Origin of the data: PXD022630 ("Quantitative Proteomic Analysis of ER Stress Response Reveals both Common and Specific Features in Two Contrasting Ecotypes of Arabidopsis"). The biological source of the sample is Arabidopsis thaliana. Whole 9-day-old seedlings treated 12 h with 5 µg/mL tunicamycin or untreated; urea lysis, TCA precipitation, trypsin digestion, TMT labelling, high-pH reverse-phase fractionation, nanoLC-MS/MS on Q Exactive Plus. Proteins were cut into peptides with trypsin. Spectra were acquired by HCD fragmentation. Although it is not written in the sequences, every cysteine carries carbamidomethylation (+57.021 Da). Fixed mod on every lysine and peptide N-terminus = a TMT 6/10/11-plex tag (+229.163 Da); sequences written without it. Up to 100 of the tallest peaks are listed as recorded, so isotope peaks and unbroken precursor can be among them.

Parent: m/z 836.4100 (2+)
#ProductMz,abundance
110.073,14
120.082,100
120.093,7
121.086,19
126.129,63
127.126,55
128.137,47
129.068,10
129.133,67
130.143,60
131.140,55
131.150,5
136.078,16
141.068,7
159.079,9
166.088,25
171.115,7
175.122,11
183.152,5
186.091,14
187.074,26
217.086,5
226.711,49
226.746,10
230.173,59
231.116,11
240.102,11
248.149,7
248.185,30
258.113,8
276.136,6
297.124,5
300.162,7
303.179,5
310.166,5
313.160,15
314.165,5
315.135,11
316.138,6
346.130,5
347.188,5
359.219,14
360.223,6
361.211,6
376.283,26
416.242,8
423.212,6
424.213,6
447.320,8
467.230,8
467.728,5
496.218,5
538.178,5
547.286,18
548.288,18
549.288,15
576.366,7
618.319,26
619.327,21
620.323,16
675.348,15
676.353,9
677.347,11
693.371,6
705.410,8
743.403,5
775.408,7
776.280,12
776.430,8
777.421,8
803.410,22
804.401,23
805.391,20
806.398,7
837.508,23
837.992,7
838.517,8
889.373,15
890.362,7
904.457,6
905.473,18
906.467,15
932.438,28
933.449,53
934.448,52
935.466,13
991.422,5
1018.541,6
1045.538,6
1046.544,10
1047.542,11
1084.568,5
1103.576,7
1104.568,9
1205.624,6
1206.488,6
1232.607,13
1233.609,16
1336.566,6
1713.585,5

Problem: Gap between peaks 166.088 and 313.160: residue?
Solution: Between the peaks lies a gap of 147.072, matching phenylalanine (F), for which the residue mass is 147.068.

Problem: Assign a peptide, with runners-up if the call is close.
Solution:
  EGMAGQELGEQFF (99%)

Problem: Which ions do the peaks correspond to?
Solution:
120.08,imm F
121.09,imm F isotope
126.13,reporter
127.13,reporter
128.14,reporter
129.13,reporter
130.14,reporter
131.14,reporter
131.15,reporter
166.09,y(1)
230.17,cleaved tag
297.12,int(GQE-H2O)
300.16,int(ELG)
313.16,y(2)
314.17,y(2) isotope
315.14,int(GQE)
359.22,b(1)
360.22,b(1) isotope
416.24,b(2)
423.21,y(3)-H2O
547.29,b(3)
618.32,b(4)
619.33,b(4) isotope
620.32,b(4) 2nd isotope
675.35,b(5)
676.35,b(5) isotope
775.41,a(6)
803.41,b(6)
804.40,b(6) isotope
805.39,b(6) 2nd isotope
806.40,b(6) 3rd isotope
904.46,a(7)
932.44,b(7)
1045.54,b(8)
1084.57,b(9)-H2O

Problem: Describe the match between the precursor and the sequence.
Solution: The theoretical m/z is 836.3979, which gives an error of +14.4 ppm.